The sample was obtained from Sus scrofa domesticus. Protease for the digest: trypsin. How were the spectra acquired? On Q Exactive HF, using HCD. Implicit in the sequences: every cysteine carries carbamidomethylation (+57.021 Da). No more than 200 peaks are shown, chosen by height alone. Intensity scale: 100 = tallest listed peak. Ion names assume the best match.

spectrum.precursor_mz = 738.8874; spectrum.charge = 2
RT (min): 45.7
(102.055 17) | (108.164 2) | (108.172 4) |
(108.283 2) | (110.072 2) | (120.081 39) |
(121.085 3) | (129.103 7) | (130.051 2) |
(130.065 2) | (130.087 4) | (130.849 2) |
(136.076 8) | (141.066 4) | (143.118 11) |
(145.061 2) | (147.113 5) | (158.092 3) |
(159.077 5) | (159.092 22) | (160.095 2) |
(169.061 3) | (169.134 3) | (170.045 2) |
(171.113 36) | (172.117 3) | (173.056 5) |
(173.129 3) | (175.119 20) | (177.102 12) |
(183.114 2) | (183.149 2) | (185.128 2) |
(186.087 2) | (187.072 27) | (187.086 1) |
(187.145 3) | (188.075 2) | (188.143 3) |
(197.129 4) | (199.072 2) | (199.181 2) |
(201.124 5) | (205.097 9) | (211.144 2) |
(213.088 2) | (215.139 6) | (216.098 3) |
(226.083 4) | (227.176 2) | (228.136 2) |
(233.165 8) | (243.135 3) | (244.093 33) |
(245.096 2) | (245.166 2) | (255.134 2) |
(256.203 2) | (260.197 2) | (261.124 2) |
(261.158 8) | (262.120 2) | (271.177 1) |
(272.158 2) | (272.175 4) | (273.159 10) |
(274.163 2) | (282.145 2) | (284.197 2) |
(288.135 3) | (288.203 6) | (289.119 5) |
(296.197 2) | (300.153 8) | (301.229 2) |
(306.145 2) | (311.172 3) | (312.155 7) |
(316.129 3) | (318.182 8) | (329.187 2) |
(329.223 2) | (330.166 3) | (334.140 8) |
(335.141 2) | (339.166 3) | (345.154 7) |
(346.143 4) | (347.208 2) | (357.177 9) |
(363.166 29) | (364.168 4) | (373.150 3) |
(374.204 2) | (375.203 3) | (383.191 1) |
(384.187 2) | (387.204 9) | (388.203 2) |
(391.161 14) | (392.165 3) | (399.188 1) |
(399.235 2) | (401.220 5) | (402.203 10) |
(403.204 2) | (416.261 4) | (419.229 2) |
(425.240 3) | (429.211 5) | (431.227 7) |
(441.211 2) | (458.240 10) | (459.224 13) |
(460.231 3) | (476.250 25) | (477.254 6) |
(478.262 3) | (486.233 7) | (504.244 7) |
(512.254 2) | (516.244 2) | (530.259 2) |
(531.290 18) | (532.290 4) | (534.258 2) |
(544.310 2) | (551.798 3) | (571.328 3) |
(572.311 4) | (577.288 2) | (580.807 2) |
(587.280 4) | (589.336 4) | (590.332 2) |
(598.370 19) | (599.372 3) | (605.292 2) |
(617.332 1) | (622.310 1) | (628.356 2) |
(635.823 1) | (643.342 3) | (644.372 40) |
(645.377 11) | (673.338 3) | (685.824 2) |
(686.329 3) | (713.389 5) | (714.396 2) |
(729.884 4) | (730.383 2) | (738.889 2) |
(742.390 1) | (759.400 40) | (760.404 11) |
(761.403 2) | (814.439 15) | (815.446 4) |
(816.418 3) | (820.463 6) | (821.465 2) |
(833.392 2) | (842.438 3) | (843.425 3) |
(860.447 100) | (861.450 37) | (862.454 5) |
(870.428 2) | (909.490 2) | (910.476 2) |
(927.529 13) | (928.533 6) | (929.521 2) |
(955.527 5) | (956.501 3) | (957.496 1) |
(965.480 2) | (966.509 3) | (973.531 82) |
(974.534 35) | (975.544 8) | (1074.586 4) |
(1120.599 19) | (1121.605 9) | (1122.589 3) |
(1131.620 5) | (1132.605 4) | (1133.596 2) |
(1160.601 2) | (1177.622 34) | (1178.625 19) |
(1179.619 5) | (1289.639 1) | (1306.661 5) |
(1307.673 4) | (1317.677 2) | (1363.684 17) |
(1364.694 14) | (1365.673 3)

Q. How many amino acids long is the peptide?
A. 13 amino acid residues.

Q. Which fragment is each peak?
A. 175.119 is y1 +R, 288.203 is y2 +L, 416.261 is y3 +Q, 531.290 is y4 +S[Formyl], 644.372 is y5 +L, 759.400 is y6 +D, 860.447 is y7 +T, 973.531 is y8 +L, 1120.599 is y9 +F, 1177.622 is y10 +G, 1306.661 is y11 +E, 1363.684 is y12 +G, 171.113 is b2 +IG, 300.153 is b3 +E, 357.177 is b4 +G, 504.244 is b5 +F, 617.332 is b6 +L, 158.092 is y1-NH3, 271.177 is y2-NH3, 399.235 is y3-NH3, 842.438 is y7-H2O, 843.425 is y7-NH3, 955.527 is y8-H2O, 956.501 is y8-NH3, 551.798 is y9-H2O^2+, 1160.601 is y10-NH3, 1289.639 is y11-NH3, 673.338 is y12-H2O^2+, 282.145 is b3-H2O, 339.166 is b4-H2O, 486.233 is b5-H2O, 143.118 is a2, 272.158 is a3, 476.250 is a5, 589.336 is a6, 729.884 is prec-H2O^2+, 738.889 is prec^2+, 159.077 is GE-CO internal, 169.061 is GE-H2O internal, 177.102 is GF-CO internal, 187.072 is GE internal, 187.145 is LT-CO internal, 197.129 is LT-H2O internal, 205.097 is GF internal, 215.139 is LT internal, 216.098 is S[Formyl]Q-CO internal, 226.083 is S[Formyl]Q-H2O internal, 233.165 is FL-CO internal, 244.093 is S[Formyl]Q internal, 261.158 is FL internal, 312.155 is LTD-H2O internal, 316.129 is EGF-H2O internal, 318.182 is GFL internal, 330.166 is LTD internal, 334.140 is EGF internal, 391.161 is GEGF internal, 419.229 is GFLT internal, 102.055 is imm. E, 120.081 is imm. F, 121.085 is imm. F isotope, 172.117 is b2 isotope, 188.075 is GE internal isotope, 245.096 is S[Formyl]Q internal isotope, 335.141 is EGF internal isotope, 392.165 is GEGF internal isotope, 477.254 is a5 isotope, 532.290 is y4 isotope, 645.377 is y5 isotope, 730.383 is prec-H2O^2+ isotope, 760.404 is y6 isotope, 761.403 is y6 2nd isotope, 861.450 is y7 isotope, 862.454 is y7 2nd isotope, 957.496 is y8-NH3 isotope, 974.534 is y8 isotope, 975.544 is y8 2nd isotope, 1121.605 is y9 isotope, 1178.625 is y10 isotope, 1179.619 is y10 2nd isotope, 1307.673 is y11 isotope, 1364.694 is y12 isotope

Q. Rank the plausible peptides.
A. {"IGEGFLTDLS[Formyl]QLR": 0.90}

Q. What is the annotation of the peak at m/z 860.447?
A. m/z 860.447 is assigned as y7, that is, the last 7 residues (TDLSQLR), charge 1+.

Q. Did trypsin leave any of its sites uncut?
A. Zero missed sites.

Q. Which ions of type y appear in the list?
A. y1, y2, y3, y4, y5, y6, y7, y8, y9, y10, y11 and y12.